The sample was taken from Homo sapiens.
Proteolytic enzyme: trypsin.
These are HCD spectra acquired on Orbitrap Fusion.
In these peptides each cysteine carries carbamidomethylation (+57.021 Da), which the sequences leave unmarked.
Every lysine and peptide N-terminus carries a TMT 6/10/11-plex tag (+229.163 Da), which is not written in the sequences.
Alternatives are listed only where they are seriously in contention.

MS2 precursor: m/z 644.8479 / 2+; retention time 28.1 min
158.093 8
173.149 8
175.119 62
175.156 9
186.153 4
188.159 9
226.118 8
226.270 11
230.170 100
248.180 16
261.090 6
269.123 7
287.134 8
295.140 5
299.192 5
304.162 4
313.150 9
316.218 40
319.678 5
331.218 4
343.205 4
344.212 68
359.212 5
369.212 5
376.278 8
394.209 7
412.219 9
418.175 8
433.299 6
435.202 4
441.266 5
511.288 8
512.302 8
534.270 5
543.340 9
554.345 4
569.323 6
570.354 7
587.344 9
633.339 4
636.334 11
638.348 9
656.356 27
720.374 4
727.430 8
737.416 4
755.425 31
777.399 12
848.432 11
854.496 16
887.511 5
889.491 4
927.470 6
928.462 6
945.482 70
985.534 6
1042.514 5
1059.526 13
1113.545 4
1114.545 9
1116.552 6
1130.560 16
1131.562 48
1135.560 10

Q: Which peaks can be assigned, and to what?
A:
ion	m/z
y1 +R	175.119
y2 +E	304.162
y3 +M	435.202
y4 +V	534.270
y5 +V	633.339
y6 +S	720.374
y7 +G	777.399
y8 +A	848.432
y9 +P	945.482
b1 +N	344.212
b2 +P	441.266
b3 +A	512.302
b4 +G	569.323
b5 +S	656.356
b6 +V	755.425
b7 +V	854.496
b8 +M	985.534
y1-NH3	158.093
y2-NH3	287.134
y3-NH3	418.175
y9-H2O	927.470
y9-NH3	928.462
b5-H2O	638.348
b6-H2O	737.416
a1	316.218
a6	727.430
precursor-NH3^2	636.334
internal PAG	226.118
internal ME	261.090
internal PAGS	313.150
internal PAGSV	412.219
internal PAGSVV	511.288
tag ion	230.170

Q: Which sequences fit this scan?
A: NPAGSVVMER 99%

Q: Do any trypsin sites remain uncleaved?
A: No missed sites.

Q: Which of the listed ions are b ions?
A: b1, b2, b3, b4, b5, b6, b7 and b8.

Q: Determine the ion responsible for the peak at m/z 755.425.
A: m/z 755.425 is identified as b6, representing the first 6 residues (NPAGSV), charge 1+.